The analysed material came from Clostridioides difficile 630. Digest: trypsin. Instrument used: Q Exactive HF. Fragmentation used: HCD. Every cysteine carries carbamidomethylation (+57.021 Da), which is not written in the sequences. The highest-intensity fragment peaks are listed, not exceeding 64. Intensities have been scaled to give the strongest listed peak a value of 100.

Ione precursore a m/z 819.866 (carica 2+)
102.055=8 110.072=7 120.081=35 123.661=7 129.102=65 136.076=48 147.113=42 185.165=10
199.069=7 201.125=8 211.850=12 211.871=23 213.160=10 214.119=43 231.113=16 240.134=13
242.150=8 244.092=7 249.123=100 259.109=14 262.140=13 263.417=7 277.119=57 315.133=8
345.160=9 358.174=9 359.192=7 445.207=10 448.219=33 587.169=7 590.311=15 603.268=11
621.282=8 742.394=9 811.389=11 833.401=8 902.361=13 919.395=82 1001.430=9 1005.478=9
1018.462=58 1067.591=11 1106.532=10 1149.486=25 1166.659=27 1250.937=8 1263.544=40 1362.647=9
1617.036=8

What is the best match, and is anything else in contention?
EFVNMVNNNEWDK, 99%

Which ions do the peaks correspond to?
a2+ at 249.123 | y7+ at 919.395 | y1-H2O+ at 129.102 | y8+ at 1018.462 | b2+ at 277.119 | internal VN at 214.119 | y1+ at 147.113 | y10+ at 1263.544 | F immonium at 120.081 | y3+ at 448.219 | b2-H2O+ at 259.109 | y7-NH3+ at 902.361 | y2+ at 262.140 | internal VNM at 345.160 | b3-H2O+ at 358.174 | y8-NH3+ at 1001.430 | a1+ at 102.055 | internal NE at 244.092

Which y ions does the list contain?
y1, y2, y3, y7, y8 and y10.

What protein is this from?
mannose-6-phosphate isomerase (pmi, Q182H9), residues 138 to 150.